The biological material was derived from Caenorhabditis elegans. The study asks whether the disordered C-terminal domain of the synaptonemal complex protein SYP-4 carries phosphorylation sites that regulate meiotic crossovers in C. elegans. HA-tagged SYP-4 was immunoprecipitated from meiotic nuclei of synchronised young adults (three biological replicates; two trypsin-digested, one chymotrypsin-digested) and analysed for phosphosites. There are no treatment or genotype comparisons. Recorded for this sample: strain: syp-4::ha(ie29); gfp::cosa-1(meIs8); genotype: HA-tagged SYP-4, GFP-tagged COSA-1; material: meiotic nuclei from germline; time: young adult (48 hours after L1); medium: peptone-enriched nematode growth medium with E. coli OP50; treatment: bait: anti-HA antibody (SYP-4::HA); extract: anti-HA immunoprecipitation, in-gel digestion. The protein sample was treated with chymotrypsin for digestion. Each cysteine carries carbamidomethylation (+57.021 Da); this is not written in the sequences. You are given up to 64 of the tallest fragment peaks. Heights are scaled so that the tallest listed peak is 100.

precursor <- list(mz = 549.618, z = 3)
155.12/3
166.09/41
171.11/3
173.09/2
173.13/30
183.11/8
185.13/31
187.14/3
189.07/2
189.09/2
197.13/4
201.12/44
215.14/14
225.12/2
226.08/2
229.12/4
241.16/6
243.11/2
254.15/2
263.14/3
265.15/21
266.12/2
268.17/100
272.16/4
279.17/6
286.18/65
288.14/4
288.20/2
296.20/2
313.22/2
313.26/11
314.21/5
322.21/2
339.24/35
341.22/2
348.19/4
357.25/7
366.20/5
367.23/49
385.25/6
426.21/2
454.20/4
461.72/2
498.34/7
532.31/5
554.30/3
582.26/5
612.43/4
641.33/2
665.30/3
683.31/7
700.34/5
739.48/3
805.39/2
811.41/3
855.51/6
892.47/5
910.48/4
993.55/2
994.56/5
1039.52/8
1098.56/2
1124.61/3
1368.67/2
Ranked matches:
- STQHQTKVEIESLF, 0.99
Modified residues: none | Cleavages seen: 10 of 13 | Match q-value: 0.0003 | Protein: Heat shock 70 kDa protein C (hsp-3, P27420) | Position in protein: 305-318 | Precursor neutral mass: 1645.832 Da
Assigned peaks:
155.12/3 n/a
166.09/41 y1
171.11/3 n/a
173.09/2 n/a
173.13/30 n/a
183.11/8 n/a
185.13/31 n/a
187.14/3 n/a
189.07/2 n/a
189.09/2 b2
197.13/4 n/a
201.12/44 n/a
215.14/14 n/a
225.12/2 n/a
226.08/2 n/a
229.12/4 n/a
241.16/6 n/a
243.11/2 n/a
254.15/2 n/a
263.14/3 n/a
265.15/21 n/a
266.12/2 n/a
268.17/100 n/a
272.16/4 n/a
279.17/6 y2
286.18/65 n/a
288.14/4 n/a
288.20/2 n/a
296.20/2 n/a
313.22/2 n/a
313.26/11 n/a
314.21/5 n/a
322.21/2 n/a
339.24/35 n/a
341.22/2 n/a
348.19/4 y3-H2O
357.25/7 n/a
366.20/5 y3
367.23/49 n/a
385.25/6 n/a
426.21/2 a4
454.20/4 b4
461.72/2 n/a
498.34/7 n/a
532.31/5 n/a
554.30/3 n/a
582.26/5 b5
612.43/4 n/a
641.33/2 b11(2+)
665.30/3 b6-H2O
683.31/7 b6
700.34/5 n/a
739.48/3 n/a
805.39/2 n/a
811.41/3 b7
855.51/6 n/a
892.47/5 b8-H2O
910.48/4 b8
993.55/2 n/a
994.56/5 n/a
1039.52/8 b9
1098.56/2 n/a
1124.61/3 n/a
1368.67/2 b12